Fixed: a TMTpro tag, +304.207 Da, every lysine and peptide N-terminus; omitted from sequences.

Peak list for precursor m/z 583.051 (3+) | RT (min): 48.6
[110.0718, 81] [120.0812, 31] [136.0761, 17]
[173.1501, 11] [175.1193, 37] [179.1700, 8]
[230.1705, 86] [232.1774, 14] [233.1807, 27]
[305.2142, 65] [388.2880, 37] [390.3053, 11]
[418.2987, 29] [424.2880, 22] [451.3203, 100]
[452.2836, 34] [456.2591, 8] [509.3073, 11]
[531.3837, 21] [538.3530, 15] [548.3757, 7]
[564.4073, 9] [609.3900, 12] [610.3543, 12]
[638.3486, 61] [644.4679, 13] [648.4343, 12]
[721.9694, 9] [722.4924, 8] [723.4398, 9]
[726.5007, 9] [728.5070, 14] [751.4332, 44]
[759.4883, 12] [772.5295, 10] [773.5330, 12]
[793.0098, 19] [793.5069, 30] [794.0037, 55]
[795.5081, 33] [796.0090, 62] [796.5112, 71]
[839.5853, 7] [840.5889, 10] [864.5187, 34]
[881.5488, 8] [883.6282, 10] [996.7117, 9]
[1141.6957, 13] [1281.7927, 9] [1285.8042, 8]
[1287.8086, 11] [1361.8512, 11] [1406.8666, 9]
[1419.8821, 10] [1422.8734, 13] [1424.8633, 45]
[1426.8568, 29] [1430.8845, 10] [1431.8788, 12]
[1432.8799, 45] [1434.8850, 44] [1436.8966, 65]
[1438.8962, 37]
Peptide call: FLEGKIK
Match confidence: long shot, 30%
Also possible: FVEAIKK (long shot, 30%); other (toss-up, 40%)
Annotation for the first candidate: y1 = 451.3203 | y2 = 564.4073 | y3 = 996.7117 | y6(2+) = 648.4343 | b1 = 452.2836 | b4 = 751.4332 | a1 = 424.2880 | a4 = 723.4398 | imm. F = 120.0812 | whole tag = 305.2142

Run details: Source species: Mus musculus. The sample: run type: fraction series; material: liver; fraction: 15. The protease here was trypsin. Measured on Orbitrap Exploris 480 (HCD).